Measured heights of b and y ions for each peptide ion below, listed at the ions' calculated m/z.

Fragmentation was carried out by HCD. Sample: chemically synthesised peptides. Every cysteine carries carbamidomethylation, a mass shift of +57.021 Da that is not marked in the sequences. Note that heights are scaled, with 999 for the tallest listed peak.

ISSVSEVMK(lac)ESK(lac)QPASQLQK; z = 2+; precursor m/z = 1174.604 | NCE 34
147.113	86	y1
201.123	103	b2
275.171	102	y2
288.155	164	b3
388.255	245	y3
516.314	105	y4
603.346	296	y5
771.436	999	y7
1186.643	187	y10
1315.685	165	y11

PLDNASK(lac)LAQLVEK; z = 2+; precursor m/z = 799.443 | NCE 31
147.113	999	y1
211.144	579	b2
276.155	739	y2
326.171	939	b3
375.224	784	y3
399.703	39	b7++
440.214	468	b4
456.245	332	b8++
488.308	410	y4
491.764	219	b9++
511.251	485	b5
555.793	87	b10++
579.840	70	y10++
598.283	202	b6
612.335	153	b11++
616.366	509	y5
687.404	715	y6
726.391	22	b13++
798.399	311	b7
911.483	181	b8
982.520	165	b9
1000.604	304	y8
1087.636	772	y9
1110.579	137	b10
1158.673	351	y10
1223.663	67	b11
1272.716	96	y11
1322.731	17	b12
1387.743	854	y12
1500.827	142	y13

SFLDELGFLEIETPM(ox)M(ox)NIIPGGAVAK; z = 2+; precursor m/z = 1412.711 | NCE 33
147.113	39	y1
218.150	38	y2
235.108	64	b2
317.218	47	y3
348.192	34	b3
445.277	28	y5
463.219	50	b4
502.298	38	y6
592.261	60	b5
599.351	999	y7
705.345	36	b6
712.435	127	y8
762.367	43	b7
825.519	29	y9
909.435	48	b8
939.562	18	y10
1022.519	22	b9
1151.562	27	b10
1330.686	67	y13
1431.733	23	y14
1738.824	20	b15

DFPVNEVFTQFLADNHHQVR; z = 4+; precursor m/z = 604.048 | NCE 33
175.119	480	y1
263.103	297	b2
274.187	119	y2
338.686	120	y5++
360.155	117	b3
395.707	214	y6++
402.246	228	y3
453.220	149	y7++
459.224	89	b4
488.739	624	y8++
489.248	307	y12+++
539.305	408	y4
545.281	720	y9++
573.267	114	b5
618.815	999	y10++
676.364	204	y5
682.845	154	y11++
702.309	190	b6
733.368	368	y12++
790.407	275	y6
801.378	105	b7
806.903	408	y13++
856.437	104	y14++
905.434	324	y7
976.471	533	y8
977.980	205	y16++
1027.514	58	y17++
1089.555	286	y9
1236.623	225	y10
1465.729	71	y12

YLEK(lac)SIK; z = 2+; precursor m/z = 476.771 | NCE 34
147.113	426	y1
260.197	73	y2
277.155	116	b2
347.229	273	y3
395.239	65	y6++
547.345	264	y4
676.388	999	y5
789.472	528	y6

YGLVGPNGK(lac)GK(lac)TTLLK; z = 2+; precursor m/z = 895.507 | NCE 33
147.113	301	y1
221.092	572	b2
260.197	219	y2
334.176	862	b3
373.281	85	y3
433.245	50	b4
474.329	116	y4
490.266	27	b5
575.376	201	y5
650.877	233	y11++
679.388	273	y12++
728.922	57	y13++
775.492	91	y6
832.514	587	y7
1032.630	138	y8
1089.651	323	y9
1203.694	165	y10
1300.747	359	y11
1357.769	999	y12
1456.837	99	y13